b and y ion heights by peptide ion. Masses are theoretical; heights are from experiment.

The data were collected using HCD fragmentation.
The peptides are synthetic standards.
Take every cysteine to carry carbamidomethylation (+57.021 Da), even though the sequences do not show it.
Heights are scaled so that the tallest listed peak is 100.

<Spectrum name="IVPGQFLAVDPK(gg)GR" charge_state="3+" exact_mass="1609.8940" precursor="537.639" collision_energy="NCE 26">
<mz>213.160 232.140 286.169 343.683 393.217 428.735 571.331 622.841 651.352 686.358 699.878 749.412 785.426 856.464 969.548 1116.616</mz>
<int>22 2 20 7 3 1 31 1 1 20 100 2 10 14 6 3</int>
<label>"b2" "y2" "y4++" "y5++" "y6++" "y7++" "y4" "y10++" "y11++" "y5" "y12++" "y13++" "y6" "y7" "y8" "y9"</label>
</Spectrum>

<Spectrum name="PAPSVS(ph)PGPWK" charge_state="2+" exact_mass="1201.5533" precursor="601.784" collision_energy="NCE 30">
<mz>147.113 169.097 266.150 333.192 353.182 430.245 487.266 517.739 584.319 751.317 850.386 1034.471 1105.508</mz>
<int>8 35 3 1 8 3 2 100 32 4 5 39 5</int>
<label>"y1" "b2" "b3" "y2" "b4" "y3" "y4" "y9++" "y5" "y6" "y7" "y9" "y10"</label>
</Spectrum>

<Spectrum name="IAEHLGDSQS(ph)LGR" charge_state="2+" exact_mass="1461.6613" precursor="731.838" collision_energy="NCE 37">
<mz>175.119 185.128 232.140 314.171 345.224 451.230 564.314 575.256 621.336 727.313 736.362 899.362 1012.446</mz>
<int>45 42 27 24 40 100 38 10 5 11 11 25 13</int>
<label>"y1" "b2" "y2" "b3" "y3" "b4" "b5" "y10++" "b6" "y6" "b7" "y8" "y9"</label>
</Spectrum>

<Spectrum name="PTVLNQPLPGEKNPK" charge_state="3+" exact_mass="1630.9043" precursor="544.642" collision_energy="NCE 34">
<mz>147.113 199.108 244.166 298.176 358.208 385.214 411.260 486.303 490.282 525.303 615.346 653.362 667.875 672.367 717.409 750.414 767.933 769.420 882.504 979.557</mz>
<int>2 7 7 10 11 25 14 7 3 14 2 49 1 10 1 1 2 100 4 16</int>
<label>"y1" "b2" "y2" "b3" "y3" "y7++" "b4" "y4" "y9++" "b5" "y5" "b6" "y12++" "y6" "y13++" "b7" "y14++" "y7" "y8" "y9"</label>
</Spectrum>